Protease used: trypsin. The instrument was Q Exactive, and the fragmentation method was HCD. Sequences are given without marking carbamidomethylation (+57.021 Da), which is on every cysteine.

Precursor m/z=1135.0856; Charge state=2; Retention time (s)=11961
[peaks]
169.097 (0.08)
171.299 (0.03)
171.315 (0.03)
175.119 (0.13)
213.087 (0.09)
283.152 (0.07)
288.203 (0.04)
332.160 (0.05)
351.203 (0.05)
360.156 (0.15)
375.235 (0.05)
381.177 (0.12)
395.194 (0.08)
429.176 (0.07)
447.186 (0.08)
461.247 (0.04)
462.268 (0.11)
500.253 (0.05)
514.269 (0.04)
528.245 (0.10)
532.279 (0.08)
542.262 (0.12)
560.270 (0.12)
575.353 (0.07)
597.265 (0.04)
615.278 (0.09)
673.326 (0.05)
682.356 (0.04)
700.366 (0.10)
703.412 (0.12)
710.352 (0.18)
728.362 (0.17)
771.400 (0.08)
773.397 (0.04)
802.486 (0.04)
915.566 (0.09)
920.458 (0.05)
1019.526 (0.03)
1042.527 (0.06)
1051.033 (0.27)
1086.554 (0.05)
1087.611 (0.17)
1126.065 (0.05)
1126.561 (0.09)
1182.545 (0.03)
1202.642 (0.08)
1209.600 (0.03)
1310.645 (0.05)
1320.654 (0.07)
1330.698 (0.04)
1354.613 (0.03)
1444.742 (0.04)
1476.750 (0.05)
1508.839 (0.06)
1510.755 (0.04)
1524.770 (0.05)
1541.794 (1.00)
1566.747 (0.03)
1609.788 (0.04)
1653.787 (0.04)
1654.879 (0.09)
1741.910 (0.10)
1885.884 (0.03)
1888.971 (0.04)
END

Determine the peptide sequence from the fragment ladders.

The precursor appears at m/z 1135.0856 with charge 2+; its neutral mass is 2268.157 Da.

y series, reading in from the C-terminus, initial value water plus a proton (19.018):
y1 175.119: +156.101 = R
y2 288.203: +113.084 = L/I
y3 375.235: +87.032 = S
y4 462.268: +87.033 = S
y5 575.353: +113.085 = L/I
y6 703.412: +128.059 = Q
y7 802.486: +99.074 = V
y8 915.566: +113.080 = L/I
y10 1087.611: +172.045 = maybe D + G; order not shown
y11 1202.642: +115.031 = D
y12 1330.698: +128.056 = Q
y13 1444.742: +114.044 = N
y14 1541.794: +97.052 = P
y15 1654.879: +113.085 = L/I
y16 1741.910: +87.031 = S
y17 1888.971: +147.061 = F
End of the y ladder to MH+: 380.19 = an unassigned stretch

b series | from N-terminus | start H+ (1.007):
b2 169.097: +168.090 = maybe A + P; order not shown
b4 381.177: +212.080 = maybe D + P; order not shown
b5 528.245: +147.068 = F
b6 615.278: +87.033 = S
b7 728.362: +113.084 = L/I
b 1182.545: +454.183 = an unassigned stretch
b 1566.747: +384.202 = an unassigned stretch

Result: [gap 168.090][gap 212.080]FSLPNQD[gap 172.045]LVQLSSLR, incomplete where a mass is shown. Leu and Ile weigh the same, so both are written L.

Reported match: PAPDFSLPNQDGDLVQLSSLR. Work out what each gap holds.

- PA: calculated 168.090, observed 168.090
- PD: calculated 212.080, observed 212.080
- GD: calculated 172.048, observed 172.045
The peptide's calculated mass is 2268.139 Da.

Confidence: high, 90%
Matched peaks:
1541.794  y14
1051.033  y19++
710.352  b7-H2O
728.362  b7
1087.611  y10
360.156  int PDF
175.119  y1
703.412  y6
560.270  int PDFSL
381.177  b4
462.268  y4
528.245  b5
700.366  a7
1741.910  y16
1126.561  prec-NH3++
615.278  b6
915.566  y8
1654.879  y15
213.087  int PD
771.400  y14++
169.097  b2
447.186  int PDFS
1202.642  y11
575.353  y5
1042.527  y19-NH3++
375.235  y3
1086.554  y20++
500.253  a5
1524.770  y14-NH3
1126.065  prec-H2O++
802.486  y7
288.203  y2
597.265  b6-H2O
1444.742  y13
1888.971  y17
1330.698  y12
1182.545  b11
1566.747  b15